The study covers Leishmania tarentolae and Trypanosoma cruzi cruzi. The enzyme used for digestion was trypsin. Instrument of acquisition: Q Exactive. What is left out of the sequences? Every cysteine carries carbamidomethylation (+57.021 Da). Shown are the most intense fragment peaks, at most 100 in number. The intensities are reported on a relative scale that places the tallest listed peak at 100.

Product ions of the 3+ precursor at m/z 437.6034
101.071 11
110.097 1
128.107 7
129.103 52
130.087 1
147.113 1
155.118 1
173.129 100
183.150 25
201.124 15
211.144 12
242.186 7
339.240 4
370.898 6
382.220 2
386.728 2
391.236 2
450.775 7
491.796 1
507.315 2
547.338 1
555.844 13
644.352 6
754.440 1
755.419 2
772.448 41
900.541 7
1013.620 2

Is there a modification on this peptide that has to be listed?
No.

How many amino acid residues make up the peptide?
11 residues in total.

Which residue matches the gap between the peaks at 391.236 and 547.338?
The residue mass of arginine (R) is 156.101, which matches the gap of 156.102.

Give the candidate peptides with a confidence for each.
TVPLKPQRPFK
P(correct): 99%
Other possibilities: nothing close

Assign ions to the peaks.
a2 (173.129) | y1-H2O (129.103) | y6 (772.448) | int PL-CO (183.150) | b2 (201.124) | y9^2 (555.844) | int PL (211.144) | Imm-Q (101.071) | y7 (900.541) | int LK (242.186) | y7^2 (450.775) | y9^3 (370.898) | int PLK (339.240) | y6^2 (386.728) | y6-NH3 (755.419) | int PQR (382.220) | y8 (1013.620) | y3 (391.236) | y8^2 (507.315) | y1 (147.113) | y1-NH3 (130.087) | y4 (547.338)